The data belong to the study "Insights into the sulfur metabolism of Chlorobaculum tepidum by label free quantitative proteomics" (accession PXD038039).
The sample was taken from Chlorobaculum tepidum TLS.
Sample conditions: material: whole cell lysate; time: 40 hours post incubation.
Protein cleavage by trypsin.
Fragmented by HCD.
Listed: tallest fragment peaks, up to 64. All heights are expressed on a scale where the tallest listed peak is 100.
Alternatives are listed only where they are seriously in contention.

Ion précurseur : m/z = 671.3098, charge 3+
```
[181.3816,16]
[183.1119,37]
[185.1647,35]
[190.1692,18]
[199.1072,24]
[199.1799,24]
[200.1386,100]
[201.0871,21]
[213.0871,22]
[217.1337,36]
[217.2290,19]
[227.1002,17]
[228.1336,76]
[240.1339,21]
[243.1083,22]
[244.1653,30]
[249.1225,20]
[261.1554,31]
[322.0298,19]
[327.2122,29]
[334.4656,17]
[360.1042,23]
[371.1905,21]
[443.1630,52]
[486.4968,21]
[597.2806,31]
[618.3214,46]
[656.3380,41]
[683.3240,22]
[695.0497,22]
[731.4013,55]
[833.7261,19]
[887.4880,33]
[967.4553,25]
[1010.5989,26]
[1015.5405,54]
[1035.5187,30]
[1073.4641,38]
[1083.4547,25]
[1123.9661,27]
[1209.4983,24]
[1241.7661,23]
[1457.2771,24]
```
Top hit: NIFQSDNPEEM(ox)M(ox)LAVNK (strong, 90%)
PTMs: oxidation on M11 and oxidation on M12 | Chemical formula: C84H134N22O31S2 | Monoisotopic mass: 2010.9027 Da | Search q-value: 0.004 | From protein: Uncharacterized protein (CT1773, Q8KBL3) | Neutral mass: 2010.908 Da | Order not shown by the fragments: N1-I2, F3-N7, P8-E9, E10-V15, N16-K17
Peak annotations:
| m/z | ion |
|---|---|
| 200.1386 | a2 |
| 228.1336 | b2 |
| 261.1554 | y2 |
| 597.2806 | y10²⁺ |
| 967.4553 | y8 |